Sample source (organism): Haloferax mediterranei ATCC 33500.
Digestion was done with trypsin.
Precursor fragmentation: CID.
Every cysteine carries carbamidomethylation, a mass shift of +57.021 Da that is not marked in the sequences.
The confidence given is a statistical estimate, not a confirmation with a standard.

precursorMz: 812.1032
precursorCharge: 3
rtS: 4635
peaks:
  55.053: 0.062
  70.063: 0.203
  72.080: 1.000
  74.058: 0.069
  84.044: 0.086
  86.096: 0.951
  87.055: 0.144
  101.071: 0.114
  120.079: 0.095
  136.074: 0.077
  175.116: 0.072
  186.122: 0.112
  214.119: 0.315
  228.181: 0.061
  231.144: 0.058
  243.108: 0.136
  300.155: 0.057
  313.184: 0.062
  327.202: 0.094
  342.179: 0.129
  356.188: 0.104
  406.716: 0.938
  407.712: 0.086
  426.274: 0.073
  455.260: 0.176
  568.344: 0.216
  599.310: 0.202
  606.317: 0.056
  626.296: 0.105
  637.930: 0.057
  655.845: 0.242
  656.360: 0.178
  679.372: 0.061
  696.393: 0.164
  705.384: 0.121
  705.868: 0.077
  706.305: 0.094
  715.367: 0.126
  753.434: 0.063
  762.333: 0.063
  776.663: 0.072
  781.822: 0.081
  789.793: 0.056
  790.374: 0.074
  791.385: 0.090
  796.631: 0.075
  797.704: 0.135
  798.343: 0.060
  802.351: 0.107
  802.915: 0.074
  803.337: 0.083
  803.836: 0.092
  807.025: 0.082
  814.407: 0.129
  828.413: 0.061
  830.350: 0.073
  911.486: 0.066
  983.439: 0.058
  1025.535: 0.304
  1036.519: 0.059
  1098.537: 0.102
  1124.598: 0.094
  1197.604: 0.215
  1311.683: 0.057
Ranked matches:
- VNQLLQGETDVIVNVPPQEVSR | 99%
Modifications: none; Molecular formula: C105H176N30O36; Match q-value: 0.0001; Source protein: ABC-type dipeptide/oligopeptide/nickel transport system, substrate binding protein (dppA, I3R7C1); Residues: 266-287; Observed mass: 2433.288 Da; Order not shown by the fragments: V1-N2, E8-D10, P17-S21
Fragment ions: imm P = 70.063, imm V = 72.080, imm T = 74.058, imm E-H2O = 84.044, imm L/I = 86.096, imm N = 87.055, imm Q = 101.071, y1+ = 175.116, a2+ = 186.122, b2+ = 214.119, NQ internal = 243.108, VNV internal = 313.184, IVN internal = 327.202, b3+ = 342.179, y7++ = 406.716, b4+ = 455.260, b5+ = 568.344, b6-NH3+ = 679.372, b6+ = 696.393, y6+ = 715.367, b7+ = 753.434, y8+ = 911.486, y9+ = 1025.535, b10+ = 1098.537, y10+ = 1124.598, b11+ = 1197.604